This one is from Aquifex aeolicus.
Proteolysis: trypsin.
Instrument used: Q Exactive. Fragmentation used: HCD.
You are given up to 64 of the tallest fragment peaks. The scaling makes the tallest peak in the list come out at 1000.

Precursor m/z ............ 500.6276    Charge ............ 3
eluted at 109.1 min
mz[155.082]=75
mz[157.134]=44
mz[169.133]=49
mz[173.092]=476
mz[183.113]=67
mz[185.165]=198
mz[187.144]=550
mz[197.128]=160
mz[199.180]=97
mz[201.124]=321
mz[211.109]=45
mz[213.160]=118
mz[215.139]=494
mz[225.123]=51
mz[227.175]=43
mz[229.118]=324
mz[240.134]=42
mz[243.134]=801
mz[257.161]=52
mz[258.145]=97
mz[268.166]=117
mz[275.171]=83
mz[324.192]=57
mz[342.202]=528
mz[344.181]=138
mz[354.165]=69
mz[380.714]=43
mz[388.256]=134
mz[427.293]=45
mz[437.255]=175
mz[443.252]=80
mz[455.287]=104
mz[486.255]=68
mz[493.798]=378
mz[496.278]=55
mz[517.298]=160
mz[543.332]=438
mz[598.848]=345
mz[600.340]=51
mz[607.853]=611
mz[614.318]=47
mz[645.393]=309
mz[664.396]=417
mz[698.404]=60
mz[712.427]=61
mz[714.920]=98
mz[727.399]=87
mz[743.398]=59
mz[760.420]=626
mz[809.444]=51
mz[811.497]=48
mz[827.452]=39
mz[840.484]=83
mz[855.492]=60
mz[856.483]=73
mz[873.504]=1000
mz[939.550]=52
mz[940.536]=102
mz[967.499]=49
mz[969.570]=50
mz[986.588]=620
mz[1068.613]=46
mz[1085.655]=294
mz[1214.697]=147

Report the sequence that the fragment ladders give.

The precursor at m/z 500.6276 with charge 3+ has a neutral mass of 1498.861 Da.

y series read C-terminus first; origin at water plus a proton (19.018):
y2 275.171: +256.153 = a gap that could be K + Q
y3 388.256: +113.085 = L/I
y4 517.298: +129.042 = E
y5 645.393: +128.095 = K
y6 760.420: +115.027 = D
y7 873.504: +113.084 = L/I
y8 986.588: +113.084 = L/I
y9 1085.655: +99.067 = V
y10 1214.697: +129.042 = E
From the final y ion to the full peptide (MH+): 285.17 = residues not identified by this step

Sequence with mass gaps: (285.17 Da)EVLLDKEL(256.153 Da). Read L as L or I.

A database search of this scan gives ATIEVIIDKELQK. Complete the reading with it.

The gap of 285.17 is ATI, calculated 285.169.
The gap of 256.153 is QK, calculated 256.154.
Peptide mass: 1498.861 Da (calculated).

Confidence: high
Matched peaks: 155.082 [b2-H2O], 173.092 [b2], 185.165 [internal VI-CO], 187.144 [internal TI-CO], 197.128 [internal TI-H2O], 199.180 [internal II-CO], 201.124 [internal EV-CO], 211.109 [internal EV-H2O], 213.160 [internal VI], 215.139 [internal TI], 225.123 [internal IE-H2O], 227.175 [internal II], 229.118 [internal EV], 243.134 [internal IE], 257.161 [y2-H2O], 258.145 [y2-NH3], 268.166 [b3-H2O], 275.171 [y2], 324.192 [internal IEV-H2O], 342.202 [internal IEV], 344.181 [internal TIE], 380.714 [y6++], 388.256 [y3], 437.255 [y7++], 443.252 [internal TIEV], 455.287 [internal IEVI], 486.255 [internal IDKE], 493.798 [y8++], 496.278 [b5-H2O], 517.298 [y4], 543.332 [y9++], 598.848 [y10-H2O++], 607.853 [y10++], 645.393 [y5], 664.396 [y11++], 714.920 [y12++], 743.398 [y6-NH3], 760.420 [y6], 856.483 [y7-NH3], 873.504 [y7], 969.570 [y8-NH3], 986.588 [y8], 1085.655 [y9], 1214.697 [y10]